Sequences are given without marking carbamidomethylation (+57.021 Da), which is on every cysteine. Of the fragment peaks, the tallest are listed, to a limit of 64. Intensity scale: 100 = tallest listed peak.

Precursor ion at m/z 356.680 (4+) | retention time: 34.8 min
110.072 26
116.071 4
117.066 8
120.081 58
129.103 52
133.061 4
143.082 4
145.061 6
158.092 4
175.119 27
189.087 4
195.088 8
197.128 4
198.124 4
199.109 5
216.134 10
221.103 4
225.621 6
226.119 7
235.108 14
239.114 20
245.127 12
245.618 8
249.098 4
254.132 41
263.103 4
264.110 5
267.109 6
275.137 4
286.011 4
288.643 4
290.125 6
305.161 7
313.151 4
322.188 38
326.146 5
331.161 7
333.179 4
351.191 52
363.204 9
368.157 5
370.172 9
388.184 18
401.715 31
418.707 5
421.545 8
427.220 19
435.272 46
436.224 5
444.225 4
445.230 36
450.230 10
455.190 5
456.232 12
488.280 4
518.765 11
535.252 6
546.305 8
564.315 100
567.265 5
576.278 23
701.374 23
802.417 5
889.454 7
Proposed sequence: GSKDFSTHEIFR
Confidence in the match: very high, 99%
Also possible: none close
Chemical formula: C63H94N18O20
Calculated mass: 1422.6892 Da
Intensity explained: 76%
Backbone bonds with an ion: 11 of 11
Source protein: Disintegrin and metalloproteinase domain-containing protein 33 (ADAM33, Q9BZ11)
Location: 157-168
Precursor neutral mass: 1422.691 Da
Order not shown by the fragments: none
Peak annotations:
564.315: y4
120.081: imm(F)
351.191: y5++
435.272: y3
322.188: y2
445.230: y7++
401.715: y6++
175.119: y1
110.072: imm(H)
701.374: y5
576.278: y9++
239.114: internal TH
427.220: y10+++
388.184: b4
235.108: internal FS
456.232: y11+++
518.765: y8++
216.134: internal SK
370.172: b4-H2O
546.305: y4-H2O
117.066: a2
331.161: internal SKD
889.454: y7
305.161: y2-NH3
535.252: b5
267.109: internal HE
145.061: b2
455.190: internal STHE
802.417: y6
326.146: internal STH
368.157: internal THE
436.224: y7-H2O++
158.092: y1-NH3
198.124: internal SK-H2O
313.151: internal SKD-H2O
263.103: internal DF
249.098: internal HE-H2O
221.103: internal TH-H2O
288.643: y9++++
189.087: internal ST

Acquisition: Sample source (organism): Homo sapiens. The sample was digested using trypsin. Frag. method: HCD.